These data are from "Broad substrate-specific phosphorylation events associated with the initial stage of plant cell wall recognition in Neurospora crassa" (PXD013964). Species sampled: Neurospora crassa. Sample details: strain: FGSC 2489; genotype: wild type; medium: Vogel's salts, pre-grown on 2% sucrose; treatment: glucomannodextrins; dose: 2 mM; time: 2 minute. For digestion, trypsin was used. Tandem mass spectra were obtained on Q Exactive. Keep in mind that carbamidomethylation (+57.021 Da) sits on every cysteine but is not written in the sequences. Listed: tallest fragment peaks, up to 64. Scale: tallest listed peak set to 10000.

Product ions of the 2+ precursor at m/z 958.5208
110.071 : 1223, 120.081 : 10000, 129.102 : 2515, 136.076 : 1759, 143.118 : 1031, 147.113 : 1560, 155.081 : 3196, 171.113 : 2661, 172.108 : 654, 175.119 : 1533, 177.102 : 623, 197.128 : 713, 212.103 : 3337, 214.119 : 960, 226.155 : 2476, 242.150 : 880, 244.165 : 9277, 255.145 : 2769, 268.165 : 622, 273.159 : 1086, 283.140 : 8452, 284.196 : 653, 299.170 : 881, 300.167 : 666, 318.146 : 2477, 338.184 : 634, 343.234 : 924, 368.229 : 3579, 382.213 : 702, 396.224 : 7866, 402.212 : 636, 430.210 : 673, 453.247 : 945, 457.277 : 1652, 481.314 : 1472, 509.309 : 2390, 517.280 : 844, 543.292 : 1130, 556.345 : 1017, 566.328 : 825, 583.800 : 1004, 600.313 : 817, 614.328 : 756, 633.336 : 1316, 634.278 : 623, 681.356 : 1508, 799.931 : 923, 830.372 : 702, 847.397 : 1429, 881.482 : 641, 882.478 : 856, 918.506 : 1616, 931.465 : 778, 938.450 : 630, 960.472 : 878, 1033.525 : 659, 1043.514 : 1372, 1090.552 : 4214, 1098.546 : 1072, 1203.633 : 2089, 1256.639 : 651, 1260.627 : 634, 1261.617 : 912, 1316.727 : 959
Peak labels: 120.08 F immonium, 129.10 y1-H2O, 143.12 a2, 147.11 y1, 171.11 b2, 212.10 PGG internal, 226.16 y2-H2O, 242.15 GAL internal, 244.17 y2, 283.14 PGGA internal, 284.20 LIG internal, 299.17 GGAL internal, 300.17 b3-H2O, 343.23 y3, 396.22 PGGAL internal, 457.28 y4, 509.31 PGGALI internal, 556.35 y5, 600.31 b7, 799.93 y17 2+, 918.51 y9, 1033.53 y10, 1090.55 y11, 1203.63 y12, 1316.73 y13
Best hit: VAFPGGALIGDSAGFVNVPK
Estimated confidence: 99%
Molecular formula: C89H138N22O25 | Theoretical neutral mass: 1915.0203 Da | Intensity explained: 61% | Cleavages seen: 12 of 19 | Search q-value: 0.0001 | Protein match: Electron transfer flavoprotein-ubiquinone oxidoreductase (NCU04768, Q7S640) | Organism: Neurospora crassa | Residues the ladder does not order: V1-A2, P4-A7, S12-F15